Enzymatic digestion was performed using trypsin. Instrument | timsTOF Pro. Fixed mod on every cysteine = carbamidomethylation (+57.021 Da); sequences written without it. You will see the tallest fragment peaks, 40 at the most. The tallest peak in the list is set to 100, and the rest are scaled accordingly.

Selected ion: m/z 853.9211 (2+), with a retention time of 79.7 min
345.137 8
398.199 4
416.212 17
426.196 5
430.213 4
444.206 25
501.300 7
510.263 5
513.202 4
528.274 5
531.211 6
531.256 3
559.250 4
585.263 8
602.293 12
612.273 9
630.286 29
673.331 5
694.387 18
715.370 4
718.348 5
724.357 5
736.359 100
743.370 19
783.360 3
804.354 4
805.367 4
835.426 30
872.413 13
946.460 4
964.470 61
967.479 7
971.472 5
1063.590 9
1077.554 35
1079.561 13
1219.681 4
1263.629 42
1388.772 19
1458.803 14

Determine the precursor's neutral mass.
Applying (m/z − 1.00728) × 2 yields 1705.828 Da.

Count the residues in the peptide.
It contains 15 residues.

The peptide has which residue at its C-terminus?
Arginine, symbol R.

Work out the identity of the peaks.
{"510.263": "y4", "736.359": "y6 +PE", "835.426": "y7 +V", "964.470": "y8 +E", "1077.554": "y9 +I", "1263.629": "y10 +W", "345.137": "b4", "444.206": "b5 +V", "630.286": "b6 +W", "743.370": "b7 +I", "872.413": "b8 +E", "971.472": "b9 +V", "718.348": "y6-H2O", "946.460": "y8-H2O", "426.196": "b5-H2O", "612.273": "b6-H2O", "416.212": "a5", "602.293": "a6", "715.370": "a7"}

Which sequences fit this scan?
AASDVWIEVPESFTR - 0.99

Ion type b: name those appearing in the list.
b4, b5, b6, b7, b8 and b9.